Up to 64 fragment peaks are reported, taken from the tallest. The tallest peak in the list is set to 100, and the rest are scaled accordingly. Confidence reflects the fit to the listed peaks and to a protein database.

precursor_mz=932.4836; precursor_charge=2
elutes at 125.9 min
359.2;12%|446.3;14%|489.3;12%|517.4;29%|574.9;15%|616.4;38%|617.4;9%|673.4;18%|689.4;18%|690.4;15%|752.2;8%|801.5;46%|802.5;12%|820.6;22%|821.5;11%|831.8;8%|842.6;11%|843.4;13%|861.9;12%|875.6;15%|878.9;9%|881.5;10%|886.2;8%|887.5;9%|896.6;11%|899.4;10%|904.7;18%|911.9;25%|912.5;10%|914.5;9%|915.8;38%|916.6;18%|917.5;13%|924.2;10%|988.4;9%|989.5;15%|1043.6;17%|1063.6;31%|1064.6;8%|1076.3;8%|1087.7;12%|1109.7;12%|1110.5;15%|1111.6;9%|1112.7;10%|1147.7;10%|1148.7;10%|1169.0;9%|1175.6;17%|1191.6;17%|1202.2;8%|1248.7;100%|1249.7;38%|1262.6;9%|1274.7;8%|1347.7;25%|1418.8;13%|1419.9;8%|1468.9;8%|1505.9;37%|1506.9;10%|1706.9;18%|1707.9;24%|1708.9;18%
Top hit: [+229.1629]-ESAVGQMGWSGGLSLR 99%
Chemical formula: C77[13C]4H131N22[15N]O25S | Precursor mass error: +0.8 ppm | Share of listed intensity explained: 53% | Source protein: 182 kDa tankyrase-1-binding protein (TNKS1BP1, Q9C0C2) | Position in protein: 1186-1201 | Organism: Homo sapiens | Measured neutral mass: 1862.953 Da
Assignments: 689.4 is y7+ | 875.6 is y8+ | 1063.6 is y10+ | 1191.6 is y11+ | 1248.7 is y12+ | 1347.7 is y13+ | 1418.8 is y14+ | 1505.9 is y15+ | 359.2 is b1+ | 446.3 is b2+ | 517.4 is b3+ | 616.4 is b4+ | 673.4 is b5+ | 801.5 is b6+ | 989.5 is b8+ | 1175.6 is b9+ | 1262.6 is b10+ | 914.5 is b7-H2O+ | 489.3 is a3+ | 1147.7 is a9+ | 617.4 is b4+ iso1 | 802.5 is b6+ iso1 | 1064.6 is y10+ iso1 | 1249.7 is y12+ iso1 | 1419.9 is y14+ iso1 | 1506.9 is y15+ iso1

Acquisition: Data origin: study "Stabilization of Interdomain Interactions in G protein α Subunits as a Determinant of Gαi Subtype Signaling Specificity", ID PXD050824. Origin (species): Homo sapiens. Cleaved with trypsin. Instrument used: Orbitrap Fusion. Fragmentation used: CID. Fragment masses are of low resolution, good to about 0.5 m/z.